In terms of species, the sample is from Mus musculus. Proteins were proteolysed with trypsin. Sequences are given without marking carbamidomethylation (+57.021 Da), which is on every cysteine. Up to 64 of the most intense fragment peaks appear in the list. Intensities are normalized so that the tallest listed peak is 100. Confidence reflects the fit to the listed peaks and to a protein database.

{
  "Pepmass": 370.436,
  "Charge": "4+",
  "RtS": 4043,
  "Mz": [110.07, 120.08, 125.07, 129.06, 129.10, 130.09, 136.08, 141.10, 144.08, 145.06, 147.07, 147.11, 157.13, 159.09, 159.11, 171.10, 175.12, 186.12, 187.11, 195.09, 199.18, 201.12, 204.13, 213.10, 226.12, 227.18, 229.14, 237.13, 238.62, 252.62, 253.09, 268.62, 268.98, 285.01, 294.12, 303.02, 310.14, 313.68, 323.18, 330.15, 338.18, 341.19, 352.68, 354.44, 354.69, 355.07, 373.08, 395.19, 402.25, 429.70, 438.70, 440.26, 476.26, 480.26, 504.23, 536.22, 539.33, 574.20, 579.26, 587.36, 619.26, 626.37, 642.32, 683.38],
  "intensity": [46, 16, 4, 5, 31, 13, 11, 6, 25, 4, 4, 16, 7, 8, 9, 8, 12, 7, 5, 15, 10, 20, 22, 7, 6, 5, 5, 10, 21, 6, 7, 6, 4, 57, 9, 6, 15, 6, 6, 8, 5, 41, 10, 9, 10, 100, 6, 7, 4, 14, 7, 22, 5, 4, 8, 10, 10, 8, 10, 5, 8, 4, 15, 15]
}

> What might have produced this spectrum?
M(ox)PWHDIGSVVHGK
Estimated confidence: 0.99
Could also be: n/a

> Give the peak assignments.
110.07 → immonium H
129.10 → y_1-18
130.09 → y_1-17
147.11 → y_1
159.09 → immonium W
171.10 → y_3^2
186.12 → y_2-18
187.11 → y_2-17
204.13 → y_2
313.68 → y_6^2
323.18 → y_3-18
341.19 → y_3
354.44 → prec-64^4
354.69 → prec-64^4 13C
440.26 → y_4
504.23 → b_4-64
536.22 → int(PWHD)
539.33 → y_5
619.26 → b_5-64
626.37 → y_6
683.38 → y_7